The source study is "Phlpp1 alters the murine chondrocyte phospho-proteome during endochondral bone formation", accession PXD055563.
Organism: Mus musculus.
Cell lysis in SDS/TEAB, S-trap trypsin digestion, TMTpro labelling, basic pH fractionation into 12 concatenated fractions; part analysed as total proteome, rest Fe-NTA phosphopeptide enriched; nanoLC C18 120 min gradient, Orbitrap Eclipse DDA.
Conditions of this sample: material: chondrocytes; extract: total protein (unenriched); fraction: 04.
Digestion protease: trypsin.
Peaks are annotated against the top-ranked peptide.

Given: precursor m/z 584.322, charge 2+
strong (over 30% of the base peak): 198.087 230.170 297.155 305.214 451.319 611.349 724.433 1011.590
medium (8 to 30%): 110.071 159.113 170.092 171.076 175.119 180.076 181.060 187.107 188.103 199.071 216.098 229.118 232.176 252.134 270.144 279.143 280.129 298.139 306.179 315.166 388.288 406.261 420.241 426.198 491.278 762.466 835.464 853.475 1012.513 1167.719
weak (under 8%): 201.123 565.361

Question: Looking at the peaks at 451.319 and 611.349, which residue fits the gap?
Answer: Between the peaks lies a gap of 160.030, matching cysteine (C) with carbamidomethylation, for which the residue mass is 160.031.

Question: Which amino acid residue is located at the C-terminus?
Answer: K, that is, lysine.

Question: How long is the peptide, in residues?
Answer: Peptide length = 7 residues.

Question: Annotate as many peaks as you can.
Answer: int SV-CO at 159.11, int SV at 187.11, a2 at 188.10, b2-H2O at 198.09, b2-NH3 at 199.07, int VE-CO at 201.12, b2 at 216.10, int VE at 229.12, b3-H2O at 297.16, b3-NH3 at 298.14, whole tag at 305.21, b3 at 315.17, b4-H2O at 426.20, y1 at 451.32, y2 at 611.35, y3 at 724.43, y4-H2O at 835.46, y4 at 853.48

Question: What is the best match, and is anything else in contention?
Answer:
1. QSVELC[Carbamidomethyl]K[TMTpro] (99%)

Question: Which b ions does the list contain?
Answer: b2 and b3.

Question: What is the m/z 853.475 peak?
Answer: The peak at m/z 853.475 comes from y4, that is, the last 4 residues (ELCK), charge 1+.

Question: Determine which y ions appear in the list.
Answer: y1, y2, y3 and y4.